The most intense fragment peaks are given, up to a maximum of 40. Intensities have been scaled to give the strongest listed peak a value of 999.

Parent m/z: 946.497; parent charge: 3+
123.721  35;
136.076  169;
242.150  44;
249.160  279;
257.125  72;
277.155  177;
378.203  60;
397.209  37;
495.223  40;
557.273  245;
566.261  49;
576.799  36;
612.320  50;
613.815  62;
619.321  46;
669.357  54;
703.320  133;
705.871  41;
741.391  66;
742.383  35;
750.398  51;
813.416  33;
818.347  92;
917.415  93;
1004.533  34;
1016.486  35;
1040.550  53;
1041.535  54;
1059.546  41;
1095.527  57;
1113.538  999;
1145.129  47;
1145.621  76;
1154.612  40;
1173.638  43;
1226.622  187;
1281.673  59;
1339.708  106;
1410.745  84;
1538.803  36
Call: LYTNGPLADILQQALLPVVDHATC(cam)SK
Probability correct: 99%
Mods: carbamidomethylation on C24; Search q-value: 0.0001; Protein: pancreatic elastase II (ela2l, Q7SZ51); Location: 161-186; Taxon: Danio rerio; Measured neutral mass: 2836.469 Da
Fragment annotation: 495.22 (y4); 566.26 (y5); 703.32 (y6); 818.35 (y7); 917.42 (y8); 1016.49 (y9); 1113.54 (y10); 557.27 (y10(2+)); 1226.62 (y11); 613.82 (y11(2+)); 1339.71 (y12); 1410.75 (y13); 705.87 (y13(2+)); 1538.80 (y14); 1004.53 (y18(2+)); 1145.13 (y21(2+)); 1173.64 (y22(2+)); 277.16 (b2); 378.20 (b3); 1095.53 (y10-18); 741.39 (b7-18); 742.38 (b7-17); 813.42 (b8-17); 1040.55 (b10-18); 1041.54 (b10-17); 1154.61 (b11-17); 249.16 (a2); 242.15 (internal LQ); 257.13 (internal QQ); 397.21 (internal PLAD); 619.32 (internal PVVDHA); 136.08 (imm Y); 1145.62 (y21(2+) M+1)

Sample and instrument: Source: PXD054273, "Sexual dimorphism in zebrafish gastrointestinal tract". Sample origin: Danio rerio. Sample details: material: gastrointestinal tract. Peptides were generated by digestion with trypsin. Note that the data were acquired on Q Exactive HF with HCD fragmentation.